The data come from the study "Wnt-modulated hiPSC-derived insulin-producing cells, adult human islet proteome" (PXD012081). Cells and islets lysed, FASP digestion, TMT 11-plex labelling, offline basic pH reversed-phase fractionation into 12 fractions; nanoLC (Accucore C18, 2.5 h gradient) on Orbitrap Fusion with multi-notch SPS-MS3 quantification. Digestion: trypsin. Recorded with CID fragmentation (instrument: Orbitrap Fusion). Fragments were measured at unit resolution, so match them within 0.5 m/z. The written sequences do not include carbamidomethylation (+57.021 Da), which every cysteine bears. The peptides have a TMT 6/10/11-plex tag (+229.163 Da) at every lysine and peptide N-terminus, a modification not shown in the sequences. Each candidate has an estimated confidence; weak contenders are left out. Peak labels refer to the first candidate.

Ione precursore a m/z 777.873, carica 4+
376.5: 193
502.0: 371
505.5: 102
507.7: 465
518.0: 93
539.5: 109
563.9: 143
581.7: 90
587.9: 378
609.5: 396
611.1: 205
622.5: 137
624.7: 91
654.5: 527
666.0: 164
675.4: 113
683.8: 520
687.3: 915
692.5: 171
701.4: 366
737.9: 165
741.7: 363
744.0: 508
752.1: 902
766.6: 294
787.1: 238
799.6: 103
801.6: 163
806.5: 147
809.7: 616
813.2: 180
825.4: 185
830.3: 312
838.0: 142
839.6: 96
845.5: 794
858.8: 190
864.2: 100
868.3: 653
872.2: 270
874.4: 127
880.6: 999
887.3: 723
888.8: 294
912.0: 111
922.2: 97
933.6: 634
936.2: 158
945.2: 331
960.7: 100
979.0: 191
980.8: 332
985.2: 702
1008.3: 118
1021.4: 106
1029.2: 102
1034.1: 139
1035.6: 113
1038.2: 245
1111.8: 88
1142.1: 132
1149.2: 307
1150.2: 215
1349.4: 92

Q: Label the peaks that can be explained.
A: y1 376.5 | y2 507.7 | y3 622.5 | y7++ 683.8 | y8++ 752.1 | y9++ 809.7 | y10+++ 563.9 | y12++ 945.2 | y13++ 980.8 | y14++ 1038.2 | y15++ 1111.8 | y15+++ 741.7 | y18+++ 888.8 | b3 609.5 | b14+++ 701.4 | b15+++ 744.0 | b16+++ 787.1 | b18+++ 868.3 | y5 or y11++ 880.6

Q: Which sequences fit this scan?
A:
- DTYYDFDAEAADHKQEEDMK 0.99

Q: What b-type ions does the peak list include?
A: b3, b14, b15, b16 and b18.